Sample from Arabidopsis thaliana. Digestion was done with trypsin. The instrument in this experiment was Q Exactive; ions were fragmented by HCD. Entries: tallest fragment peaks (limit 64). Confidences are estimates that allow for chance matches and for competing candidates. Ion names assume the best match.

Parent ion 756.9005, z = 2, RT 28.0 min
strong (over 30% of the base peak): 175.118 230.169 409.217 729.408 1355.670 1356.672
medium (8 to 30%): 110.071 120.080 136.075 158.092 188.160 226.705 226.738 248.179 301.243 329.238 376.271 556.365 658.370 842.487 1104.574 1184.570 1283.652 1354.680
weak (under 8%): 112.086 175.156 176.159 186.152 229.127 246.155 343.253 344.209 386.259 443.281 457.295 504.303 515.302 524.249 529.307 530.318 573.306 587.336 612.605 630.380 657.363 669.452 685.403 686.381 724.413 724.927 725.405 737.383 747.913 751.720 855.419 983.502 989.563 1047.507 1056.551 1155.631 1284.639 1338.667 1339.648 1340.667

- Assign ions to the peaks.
  y1	175.118
y2	246.155
y3	409.217
y4	524.249
y7	855.419
y9	983.502
y12	1184.570
b1	329.238
b2	386.259
b3	443.281
b4	530.318
b5	587.336
b6	658.370
b7	729.408
b8	842.487
b9	989.563
b10	1104.574
b12	1338.667
y1-NH3	158.092
y2-NH3	229.127
a1	301.243
a6	630.380
precursor-H2O++	747.913
immonium R-NH3	112.086
immonium F	120.080
immonium Y	136.075
whole tag	230.169
b12 M+1	1339.648
b12 M+2	1340.667

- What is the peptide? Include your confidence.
  (tmt)-VGGSGAALFDYAR [near certain]